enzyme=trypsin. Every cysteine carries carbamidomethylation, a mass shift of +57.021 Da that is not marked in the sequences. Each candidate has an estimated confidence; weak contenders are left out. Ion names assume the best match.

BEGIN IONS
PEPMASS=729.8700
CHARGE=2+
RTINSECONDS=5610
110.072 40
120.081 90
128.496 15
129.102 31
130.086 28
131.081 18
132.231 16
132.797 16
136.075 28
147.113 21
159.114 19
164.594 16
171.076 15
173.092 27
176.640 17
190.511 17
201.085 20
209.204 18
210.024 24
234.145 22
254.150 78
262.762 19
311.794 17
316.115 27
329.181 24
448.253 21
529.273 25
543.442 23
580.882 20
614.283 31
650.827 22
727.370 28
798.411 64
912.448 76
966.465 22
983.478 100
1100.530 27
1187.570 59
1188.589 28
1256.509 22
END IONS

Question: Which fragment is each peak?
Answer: y1 +K (147.113), y2 +S (234.145), y5 +NHE (614.283), y6 +L (727.370), y7 +A (798.411), y8 +N (912.448), y9 +A (983.478), y11 +GF (1187.570), y12(2+) +L (650.827), b4 (329.181), y1-H2O (129.102), y1-NH3 (130.086), y9-NH3 (966.465), b3-H2O (254.150), b6-H2O (529.273), a2 (131.081), Imm-H (110.072), Imm-F (120.081)

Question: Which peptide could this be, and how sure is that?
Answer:
  ASLGFANALNHESK (0.99)

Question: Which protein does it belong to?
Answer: Methyl-accepting chemotaxis protein (EGM89_02195, A0AB74KLL5, Helicobacter pylori), residues 481 to 494 (other genes whose proteins hold it: 28).

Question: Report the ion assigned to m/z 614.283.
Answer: The signal at m/z 614.283 is annotated y5: the last 5 residues (NHESK), charge 1+.

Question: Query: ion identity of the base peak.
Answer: The ion y9 accounts for m/z 983.478: the last 9 residues (ANALNHESK), charge 1+.